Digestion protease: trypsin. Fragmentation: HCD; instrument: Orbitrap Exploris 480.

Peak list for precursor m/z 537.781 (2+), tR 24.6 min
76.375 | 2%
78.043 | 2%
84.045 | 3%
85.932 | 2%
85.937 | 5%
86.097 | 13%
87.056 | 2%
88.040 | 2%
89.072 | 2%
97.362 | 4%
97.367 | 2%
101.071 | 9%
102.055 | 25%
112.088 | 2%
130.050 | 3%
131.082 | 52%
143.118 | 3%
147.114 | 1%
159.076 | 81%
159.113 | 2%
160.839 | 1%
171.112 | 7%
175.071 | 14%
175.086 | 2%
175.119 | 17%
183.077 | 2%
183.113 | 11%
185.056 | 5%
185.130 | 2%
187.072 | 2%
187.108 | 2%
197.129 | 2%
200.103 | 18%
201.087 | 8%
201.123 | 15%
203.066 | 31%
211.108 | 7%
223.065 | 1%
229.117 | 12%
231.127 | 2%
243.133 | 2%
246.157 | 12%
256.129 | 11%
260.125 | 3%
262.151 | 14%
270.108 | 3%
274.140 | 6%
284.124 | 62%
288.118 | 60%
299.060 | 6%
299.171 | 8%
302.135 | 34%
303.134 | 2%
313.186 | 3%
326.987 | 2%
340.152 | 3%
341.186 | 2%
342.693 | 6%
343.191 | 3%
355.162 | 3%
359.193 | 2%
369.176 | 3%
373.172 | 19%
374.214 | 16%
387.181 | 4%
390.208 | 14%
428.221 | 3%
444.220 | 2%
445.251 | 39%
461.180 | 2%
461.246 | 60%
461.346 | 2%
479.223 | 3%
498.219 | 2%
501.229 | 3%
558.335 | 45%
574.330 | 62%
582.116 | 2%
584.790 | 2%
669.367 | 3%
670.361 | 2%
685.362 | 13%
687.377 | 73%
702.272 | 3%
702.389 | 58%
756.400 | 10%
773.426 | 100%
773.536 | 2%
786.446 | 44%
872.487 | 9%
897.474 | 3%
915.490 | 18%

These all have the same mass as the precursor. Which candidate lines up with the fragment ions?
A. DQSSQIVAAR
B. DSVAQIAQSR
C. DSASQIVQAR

Option B. How many b and y ions does each candidate match? 2 for A, 12 for B and 5 for C.

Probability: 0.99
Marked peaks:
imm(Q-NH3)	84.045
imm(L/I)	86.097
a1	88.040
imm(Q)	101.071
imm(R-NH3)	112.088
int. VA-CO	143.118
int. SV-CO	159.113
int. VA	171.112
a2	175.071
y1	175.119
b2-H2O	185.056
int. IA	185.130
int. SV	187.108
int. AQ	200.103
b2	203.066
y2	262.151
a3	274.140
b3-H2O	284.124
int. VAQ	299.171
b3	302.135
int. AQI	313.186
y6-H2O 2+	342.693
b4-H2O	355.162
b4	373.172
y3	390.208
y4-NH3	444.220
y4	461.246
b5	501.229
y5	574.330
y6	702.389
y7-NH3	756.400
y7	773.426
y8	872.487